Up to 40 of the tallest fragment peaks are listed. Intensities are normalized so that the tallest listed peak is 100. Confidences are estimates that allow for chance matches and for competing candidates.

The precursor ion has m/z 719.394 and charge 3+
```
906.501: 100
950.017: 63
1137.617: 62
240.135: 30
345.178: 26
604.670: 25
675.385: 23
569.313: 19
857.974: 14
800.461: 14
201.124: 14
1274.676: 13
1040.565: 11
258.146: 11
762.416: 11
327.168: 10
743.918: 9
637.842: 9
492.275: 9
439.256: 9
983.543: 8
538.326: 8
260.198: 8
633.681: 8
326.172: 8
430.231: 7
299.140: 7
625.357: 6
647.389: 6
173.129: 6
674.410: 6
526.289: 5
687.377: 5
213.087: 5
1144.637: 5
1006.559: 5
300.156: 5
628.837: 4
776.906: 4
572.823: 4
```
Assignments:
y2	260.198
y6	674.410
y9	983.543
y9(2+)	492.275
y10	1040.565
y11	1137.617
y11(2+)	569.313
y12	1274.676
y12(2+)	637.842
y13(2+)	687.377
y14(2+)	743.918
y15(2+)	800.461
y16(2+)	857.974
y17(2+)	906.501
y18(2+)	950.017
y18(3+)	633.681
y19(2+)	1006.559
b3	258.146
b4	345.178
y12-H2O(2+)	628.837
b3-H2O	240.135
b4-H2O	327.168
int SI-CO	173.129
int SI	201.124
int PD	213.087
int PDL	326.172
int PDLL	439.256
int PDLLV	538.326
int PDLLVH	675.385
Putative peptide: GSISPDLLVHPGPPDTAEILK
Reliability: near certain, 99%
Formula: C97H158N24O31
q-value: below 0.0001
Source protein: 28S ribosomal protein S36, mitochondrial (Kgd4, A0A8C2MFV4)
Measured neutral mass: 2155.160 Da
Order not fixed by the main ion series: G1-S2, P13-D15, T16-I19, L20-K21

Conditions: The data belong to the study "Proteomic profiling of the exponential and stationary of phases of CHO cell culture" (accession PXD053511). Material from Cricetulus griseus was analysed. Conditions of this sample: strain: CHO-K1GS (non-antibody producing); material: cell pellet; medium: CD FortiCHO with 4 mM L-glutamine; treatment: cycloheximide before harvest; dose: 100 µg/ml for 5 min; time: 96 h (exponential phase). Protease for the digest: trypsin. MS2 spectra: HCD, acquired on Orbitrap Eclipse.